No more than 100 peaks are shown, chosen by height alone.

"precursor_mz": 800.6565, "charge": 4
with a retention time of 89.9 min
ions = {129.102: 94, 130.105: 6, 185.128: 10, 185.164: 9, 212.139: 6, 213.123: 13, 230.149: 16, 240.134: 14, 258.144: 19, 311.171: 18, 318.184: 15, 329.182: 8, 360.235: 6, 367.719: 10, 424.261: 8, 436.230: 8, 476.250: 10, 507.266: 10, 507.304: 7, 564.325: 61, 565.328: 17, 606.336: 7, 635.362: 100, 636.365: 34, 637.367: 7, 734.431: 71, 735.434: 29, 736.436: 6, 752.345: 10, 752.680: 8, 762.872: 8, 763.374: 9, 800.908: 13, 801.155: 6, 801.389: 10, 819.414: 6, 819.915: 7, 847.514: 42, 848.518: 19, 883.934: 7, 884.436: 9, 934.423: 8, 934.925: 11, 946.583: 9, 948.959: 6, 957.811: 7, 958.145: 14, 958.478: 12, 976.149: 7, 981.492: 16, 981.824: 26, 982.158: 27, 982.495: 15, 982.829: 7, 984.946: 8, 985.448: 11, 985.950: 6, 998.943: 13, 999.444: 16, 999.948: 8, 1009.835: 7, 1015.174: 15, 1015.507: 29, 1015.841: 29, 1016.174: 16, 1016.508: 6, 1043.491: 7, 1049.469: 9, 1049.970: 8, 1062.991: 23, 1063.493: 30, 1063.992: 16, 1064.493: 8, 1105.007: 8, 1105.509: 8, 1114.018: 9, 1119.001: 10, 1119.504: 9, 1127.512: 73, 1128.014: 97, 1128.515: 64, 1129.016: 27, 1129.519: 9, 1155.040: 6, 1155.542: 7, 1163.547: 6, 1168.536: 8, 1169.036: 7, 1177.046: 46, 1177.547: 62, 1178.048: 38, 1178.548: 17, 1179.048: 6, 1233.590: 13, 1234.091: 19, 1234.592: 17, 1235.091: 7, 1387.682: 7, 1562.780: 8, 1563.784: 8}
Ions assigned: 360.235 is y3 +GRK | 507.304 is y4 +F | 564.325 is y5 +G | 635.362 is y6 +A | 318.184 is y6^2 | 734.431 is y7 +V | 367.719 is y7^2 | 847.514 is y8 +L | 424.261 is y8^2 | 946.583 is y9 +V | 1562.780 is y14 | 957.811 is y25^3 | 981.492 is y26^3 +A | 1015.174 is y27^3 +T | 258.144 is b2 +[+57.0215]-VT | 329.182 is b3 +A | 476.250 is b4 +F | 1387.682 is b12 | 762.872 is b13^2 +H | 819.414 is b14^2 +I | 883.934 is b15^2 +E | 1062.991 is b18^2 +END | 1127.512 is b19^2 +E | 1177.046 is b20^2 +V | 1233.590 is b21^2 +L | 240.134 is b2-18 | 311.171 is b3-18 | 1119.001 is b19-17^2 | 1168.536 is b20-17^2 | 129.102 is a1 | 230.149 is a2 | 130.105 is a1 iso1 | 565.328 is y5 iso1 | 636.365 is y6 iso1 | 637.367 is y6 iso2 | 735.434 is y7 iso1 | 736.436 is y7 iso2 | 763.374 is b13^2 iso1 | 819.915 is b14^2 iso1 | 848.518 is y8 iso1 | 884.436 is b15^2 iso1 | 958.145 is y25^3 iso1 | 958.478 is y25^3 iso2 | 981.824 is y26^3 iso1 | 982.158 is y26^3 iso2 | 982.495 is y26^3 iso3 | 1015.507 is y27^3 iso1 | 1015.841 is y27^3 iso2 | 1016.174 is y27^3 iso3 | 1063.493 is b18^2 iso1 | 1063.992 is b18^2 iso2 | 1064.493 is b18^2 iso3 | 1119.504 is b19-17^2 iso1 | 1128.014 is b19^2 iso1 | 1128.515 is b19^2 iso2 | 1129.016 is b19^2 iso3 | 1169.036 is b20-17^2 iso1 | 1177.547 is b20^2 iso1 | 1178.048 is b20^2 iso2 | 1178.548 is b20^2 iso3 | 1234.091 is b21^2 iso1 | 1234.592 is b21^2 iso2 | 1235.091 is b21^2 iso3 | 1563.784 is y14 iso1
Assignment: [+57.0215]-VTAFVPRDGC[+57.0215]LNHIEENDEVLVAGFGRK
Chance of being right: 80%
Observed mass: 3198.597 Da

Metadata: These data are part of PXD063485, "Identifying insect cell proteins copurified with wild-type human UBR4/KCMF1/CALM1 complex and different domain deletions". Sample species: Trichoplusia ni. Conditions of this sample: strain: High Five cells; material: purified recombinant human UBR4/KCMF1/CALM1 complex with copurified insect proteins; extract: HisTrap affinity and size-exclusion purification. Digest: trypsin. Mass spectrometer: Orbitrap Exploris 480. Fragmentation method: HCD.